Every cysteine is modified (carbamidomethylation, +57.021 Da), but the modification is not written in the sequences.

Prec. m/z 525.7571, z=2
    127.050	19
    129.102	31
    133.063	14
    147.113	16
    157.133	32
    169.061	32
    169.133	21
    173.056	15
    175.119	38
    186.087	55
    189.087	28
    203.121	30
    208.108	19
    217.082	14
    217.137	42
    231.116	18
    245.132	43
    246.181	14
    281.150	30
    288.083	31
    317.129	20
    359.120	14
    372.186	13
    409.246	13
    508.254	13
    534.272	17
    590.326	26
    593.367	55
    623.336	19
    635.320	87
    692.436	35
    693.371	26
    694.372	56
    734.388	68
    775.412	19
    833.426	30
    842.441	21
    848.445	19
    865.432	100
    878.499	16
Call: GQMVTMLDR
Assignment confidence: almost certain, 99%
Modified residues: none
Elemental formula: C42H75N13O14S2
Error: -0.1 ppm
Intensity explained: 35%
Organism: Mycobacterium tuberculosis
Measured neutral mass: 1049.500 Da
Stretches of unproven order: G1-Q2, M6-D8
Interpreted peaks: 865.432 (y7+); 635.320 (y5+); 734.388 (y6+); 186.087 (b2+); 175.119 (y1+); 169.061 (b2-NH3+); 317.129 (b3+); 534.272 (y4+)

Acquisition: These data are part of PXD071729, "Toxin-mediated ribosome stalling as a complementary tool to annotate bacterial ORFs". The sample originates from Mycobacterium tuberculosis H37Rv. Proteolysis: trypsin. Instrument = Orbitrap Eclipse.